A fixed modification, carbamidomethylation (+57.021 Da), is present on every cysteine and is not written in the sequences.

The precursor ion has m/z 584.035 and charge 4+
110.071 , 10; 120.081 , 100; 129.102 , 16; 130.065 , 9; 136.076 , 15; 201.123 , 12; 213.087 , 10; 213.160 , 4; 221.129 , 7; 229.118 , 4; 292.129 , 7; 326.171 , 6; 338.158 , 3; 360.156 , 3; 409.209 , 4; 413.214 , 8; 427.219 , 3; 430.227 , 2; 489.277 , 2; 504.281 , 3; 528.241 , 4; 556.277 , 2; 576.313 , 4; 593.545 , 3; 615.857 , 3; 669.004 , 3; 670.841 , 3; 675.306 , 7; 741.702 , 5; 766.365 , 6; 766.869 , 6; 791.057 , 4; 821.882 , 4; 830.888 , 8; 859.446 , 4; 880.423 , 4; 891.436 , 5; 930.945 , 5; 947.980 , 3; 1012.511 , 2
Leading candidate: FPDLTVELNRWDTAFDHEK
Probability correct: 90%
Next best: none in contention
Mods: none
Formula: C106H153N27O33
Intensity explained: 71%
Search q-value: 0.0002
Protein: DNA mismatch repair protein Msh6 (MSH6, P52701)
Protein positions: 902-920
Peak labels: {"H immonium": 110.071, "F immonium": 120.081, "y1-H2O+": 129.102, "int TV": 201.123, "int PD": 213.087, "int DL": 229.118, "int PDL": 326.171, "y5++": 338.158, "b3+": 360.156, "y3+": 413.214, "int PDLT": 427.219, "y4+": 528.241, "b5-H2O+": 556.277, "y5+": 675.306, "y12++": 766.365, "y12++ isotope": 766.869, "y13-H2O++": 821.882, "y13++": 830.888, "y14++": 880.423, "y15++": 930.945}

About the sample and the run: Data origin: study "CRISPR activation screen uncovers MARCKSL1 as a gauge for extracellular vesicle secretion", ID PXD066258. Organism: Homo sapiens. The peptides come from proteins digested with trypsin. Peptides were fragmented with HCD.